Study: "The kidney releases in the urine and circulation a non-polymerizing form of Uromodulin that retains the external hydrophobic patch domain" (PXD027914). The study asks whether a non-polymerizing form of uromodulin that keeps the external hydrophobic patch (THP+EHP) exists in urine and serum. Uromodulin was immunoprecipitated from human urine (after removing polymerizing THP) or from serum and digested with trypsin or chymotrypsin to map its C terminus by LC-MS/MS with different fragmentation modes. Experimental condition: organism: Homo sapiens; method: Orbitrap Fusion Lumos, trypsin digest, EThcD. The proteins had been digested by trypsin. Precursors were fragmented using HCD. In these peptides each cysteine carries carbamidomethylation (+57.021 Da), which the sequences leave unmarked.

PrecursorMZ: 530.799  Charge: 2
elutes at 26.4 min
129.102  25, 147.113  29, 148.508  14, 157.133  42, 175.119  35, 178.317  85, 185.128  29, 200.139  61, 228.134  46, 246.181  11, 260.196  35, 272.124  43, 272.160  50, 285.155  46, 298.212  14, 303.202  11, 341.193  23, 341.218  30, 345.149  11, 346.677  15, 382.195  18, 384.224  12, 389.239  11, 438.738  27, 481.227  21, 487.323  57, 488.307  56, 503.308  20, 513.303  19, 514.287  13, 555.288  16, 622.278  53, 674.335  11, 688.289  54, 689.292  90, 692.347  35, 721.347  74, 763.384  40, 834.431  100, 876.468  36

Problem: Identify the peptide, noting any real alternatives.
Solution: AIIAHVDHGK
Est. probability: 99%
Other candidates: none in contention

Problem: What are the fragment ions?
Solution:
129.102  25 y1-H2O, 147.113  29 y1, 148.508  14 unknown, 157.133  42 a2, 175.119  35 unknown, 178.317  85 unknown, 185.128  29 b2, 200.139  61 unknown, 228.134  46 unknown, 246.181  11 unknown, 260.196  35 unknown, 272.124  43 unknown, 272.160  50 unknown, 285.155  46 unknown, 298.212  14 b3, 303.202  11 unknown, 341.193  23 y3, 341.218  30 unknown, 345.149  11 unknown, 346.677  15 y6²⁺, 382.195  18 y7²⁺, 384.224  12 unknown, 389.239  11 unknown, 438.738  27 y8²⁺, 481.227  21 unknown, 487.323  57 unknown, 488.307  56 unknown, 503.308  20 unknown, 513.303  19 unknown, 514.287  13 unknown, 555.288  16 y5, 622.278  53 unknown, 674.335  11 y6-H2O, 688.289  54 unknown, 689.292  90 unknown, 692.347  35 y6, 721.347  74 unknown, 763.384  40 y7, 834.431  100 unknown, 876.468  36 y8

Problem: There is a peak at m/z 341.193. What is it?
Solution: The peak at m/z 341.193 is assigned to y3, which represents the last 3 residues (HGK), charge 1+.

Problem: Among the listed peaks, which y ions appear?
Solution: y1, y3, y5, y6, y7 and y8.